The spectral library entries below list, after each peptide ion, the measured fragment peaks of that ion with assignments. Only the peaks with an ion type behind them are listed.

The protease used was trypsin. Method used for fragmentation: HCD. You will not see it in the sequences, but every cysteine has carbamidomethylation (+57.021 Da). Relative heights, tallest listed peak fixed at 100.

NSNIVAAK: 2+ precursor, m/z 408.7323
60.05 ... 8 <imm S>
72.08 ... 61 <imm V>
84.08 ... 42 <imm K-NH3>
86.10 ... 100 <imm L/I>
87.06 ... 35 <a1>
129.10 ... 43 <y1-H2O>
130.09 ... 19 <y1-NH3>
147.11 ... 42 <y1>
174.09 ... 15 <a2>
200.14 ... 6 <y2-H2O>
202.08 ... 17 <b2>
218.15 ... 11 <y2>
289.19 ... 20 <y3>
388.26 ... 16 <y4>
501.34 ... 7 <y5>
615.38 ... 6 <y6>
Reliability: 0.99

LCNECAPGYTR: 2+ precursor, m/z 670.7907
102.06 ... 12 <imm E>
133.04 ... 23 <imm C(cam)>
136.08 ... 19 <imm Y>
175.12 ... 32 <y1>
246.13 ... 13 <a2>
274.12 ... 38 <b2>
276.17 ... 16 <y2>
297.16 ... 7 <y5^2>
404.12 ... 18 <int. CNE>
496.25 ... 7 <y4>
576.28 ... 11 <y5-NH3>
593.30 ... 100 <y5>
664.34 ... 37 <y6>
824.38 ... 41 <y7>
935.40 ... 7 <y8-H2O>
953.42 ... 26 <y8>
1050.44 ... 9 <y9-NH3>
1067.46 ... 70 <y9>
Reliability: 0.99

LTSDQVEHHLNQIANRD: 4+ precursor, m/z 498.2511
187.14 ... 25 <a2>
197.13 ... 9 <b2-H2O>
215.14 ... 16 <b2>
273.12 ... 7 <y2-NH3>
331.13 ... 11 <int. SDQ>
404.19 ... 16 <y3>
475.23 ... 100 <y4>
540.78 ... 10 <y9^2>
588.31 ... 30 <y5>
609.31 ... 12 <y10^2>
637.81 ... 11 <b11^2>
673.84 ... 8 <y11^2>
699.35 ... 8 <y6-NH3>
716.37 ... 14 <y6>
723.37 ... 15 <y12^2>
778.89 ... 12 <y13-NH3^2>
830.41 ... 26 <y7>
844.91 ... 11 <y14^2>
943.50 ... 15 <y8>
1080.55 ... 12 <y9>
Reliability: 0.99

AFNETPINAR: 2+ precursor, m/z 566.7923
84.05 ... 11 <imm E-H2O>
86.10 ... 34 <imm L/I>
87.06 ... 22 <imm N>
102.06 ... 7 <imm E>
120.08 ... 91 <imm F>
158.09 ... 6 <y1-NH3>
175.12 ... 25 <y1>
183.15 ... 4 <int. PI-CO>
191.12 ... 73 <a2>
211.14 ... 3 <int. PI>
216.10 ... 10 <int. NE-CO>
219.11 ... 23 <b2>
226.08 ... 11 <int. NE-H2O>
244.09 ... 26 <int. NE>
246.16 ... 4 <y2>
262.12 ... 9 <int. FN>
285.67 ... 8 <y5^2>
325.19 ... 4 <int. PIN>
327.13 ... 6 <int. NET-H2O>
333.15 ... 9 <b3>
343.17 ... 5 <y3-NH3>
345.14 ... 6 <int. NET>
360.20 ... 7 <y3>
448.73 ... 3 <y8-H2O^2>
473.28 ... 4 <y4>
553.31 ... 8 <y5-NH3>
570.34 ... 100 <y5>
671.38 ... 39 <y6>
782.41 ... 4 <y7-H2O>
800.43 ... 21 <y7>
896.46 ... 6 <y8-H2O>
897.45 ... 8 <y8-NH3>
914.47 ... 36 <y8>
Reliability: 0.99

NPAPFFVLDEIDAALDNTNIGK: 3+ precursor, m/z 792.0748
185.13 ... 20 <int. AL>
195.08 ... 12 <b2-NH3>
201.12 ... 16 <int. LD-CO>
204.13 ... 35 <y2>
212.10 ... 33 <b2>
217.13 ... 12 <int. PF-CO>
229.12 ... 59 <int. LD>
245.08 ... 39 <int. DE>
245.13 ... 18 <int. PF>
258.11 ... 16 <int. DAA>
266.11 ... 15 <b3-NH3>
283.14 ... 21 <b3>
300.16 ... 18 <int. IDA>
317.22 ... 17 <y3>
358.16 ... 34 <int. LDE>
392.20 ... 30 <int. PFF>
473.19 ... 18 <int. DEID>
491.26 ... 24 <int. PFFV>
527.26 ... 12 <b5>
532.31 ... 14 <y5>
560.29 ... 13 <int. PAPFF>
646.35 ... 38 <y6>
657.31 ... 14 <b6-NH3>
674.33 ... 28 <b6>
719.38 ... 20 <int. PFFVLD>
744.36 ... 15 <y7-NH3>
756.37 ... 26 <b7-NH3>
761.38 ... 71 <y7>
773.40 ... 100 <b7>
874.47 ... 65 <y8>
886.48 ... 23 <b8>
945.49 ... 41 <y9>
1001.51 ... 32 <b9>
1016.53 ... 22 <y10>
1113.54 ... 15 <b10-NH3>
1130.56 ... 53 <b10>
1131.56 ... 76 <y11>
Reliability: 0.99